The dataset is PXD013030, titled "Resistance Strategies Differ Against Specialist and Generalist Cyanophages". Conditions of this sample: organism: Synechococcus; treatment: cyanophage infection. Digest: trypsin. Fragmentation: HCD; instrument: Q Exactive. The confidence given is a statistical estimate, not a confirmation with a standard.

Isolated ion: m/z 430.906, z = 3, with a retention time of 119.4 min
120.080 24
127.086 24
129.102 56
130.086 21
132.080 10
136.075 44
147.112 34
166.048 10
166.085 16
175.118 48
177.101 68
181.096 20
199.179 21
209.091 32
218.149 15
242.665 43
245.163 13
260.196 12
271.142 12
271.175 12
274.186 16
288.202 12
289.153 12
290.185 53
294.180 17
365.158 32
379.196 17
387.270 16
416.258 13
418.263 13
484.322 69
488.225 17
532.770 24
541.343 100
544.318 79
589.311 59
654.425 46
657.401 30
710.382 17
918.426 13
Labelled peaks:
  589.311 y10^2
  129.102 y1-H2O
  136.075 Y immonium
  147.112 y1
  532.770 y9^2
  130.086 y1-NH3
  199.179 a2
  710.382 b6
  418.263 y4
  260.196 y2
Peptide matches:
* LLRPDDYSALK (near certain, 99%)
Molecular formula: C58H95N15O18; Explained intensity: 25%; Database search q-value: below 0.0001